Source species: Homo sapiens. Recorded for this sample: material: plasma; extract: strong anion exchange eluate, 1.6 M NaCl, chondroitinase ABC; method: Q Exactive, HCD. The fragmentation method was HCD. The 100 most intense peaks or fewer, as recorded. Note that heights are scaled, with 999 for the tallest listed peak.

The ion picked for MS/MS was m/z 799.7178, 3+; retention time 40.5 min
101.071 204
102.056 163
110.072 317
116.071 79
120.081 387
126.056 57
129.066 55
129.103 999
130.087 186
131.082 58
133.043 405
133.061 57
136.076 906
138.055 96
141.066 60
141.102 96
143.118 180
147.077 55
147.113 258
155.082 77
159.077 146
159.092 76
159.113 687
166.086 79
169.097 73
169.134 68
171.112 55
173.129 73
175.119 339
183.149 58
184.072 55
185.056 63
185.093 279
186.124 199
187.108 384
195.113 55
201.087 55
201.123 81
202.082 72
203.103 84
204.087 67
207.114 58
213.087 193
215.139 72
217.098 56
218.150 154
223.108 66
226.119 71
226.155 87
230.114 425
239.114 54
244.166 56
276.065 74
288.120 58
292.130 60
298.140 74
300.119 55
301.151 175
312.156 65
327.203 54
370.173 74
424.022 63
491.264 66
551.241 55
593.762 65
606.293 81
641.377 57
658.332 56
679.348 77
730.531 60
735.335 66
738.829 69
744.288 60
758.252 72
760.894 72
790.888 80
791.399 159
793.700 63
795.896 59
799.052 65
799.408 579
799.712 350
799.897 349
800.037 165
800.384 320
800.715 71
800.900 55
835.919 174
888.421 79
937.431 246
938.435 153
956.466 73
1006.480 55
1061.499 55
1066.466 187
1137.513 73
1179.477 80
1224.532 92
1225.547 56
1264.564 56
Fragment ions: 147.11 = y1 | 218.15 = y2 | 491.26 = y4 | 606.29 = y5 | 735.34 = y6 | 937.43 = y8 | 1066.47 = y9 | 1137.51 = y10 | 1224.53 = y11 | 187.11 = b2 | 301.15 = b3 | 129.10 = y1-H2O | 130.09 = y1-NH3 | 201.12 = y2-NH3 | 169.10 = b2-H2O | 370.17 = b4-H2O | 159.11 = a2 | 799.71 = p+++ | 288.12 = int SAE | 102.06 = imm(E) | 133.04 = imm(C(cam)) | 938.44 = y8 isotope
Peptide: SVNSVGKIEC(cam)VSAETTEDC(cam)IAK [99%]
Modified residues: carbamidomethylation on C10 and carbamidomethylation on C19
Elemental formula: C97H165N27O39S2
Theoretical neutral mass: 2396.1199 Da
Mass error: +4.8 ppm
Matched intensity: 35%
Backbone bonds with an ion: 11 of 21
Species: Homo sapiens
Neutral mass: 2396.132 Da
Residues the ladder does not order: S1-V2, S4-V11, C19-I20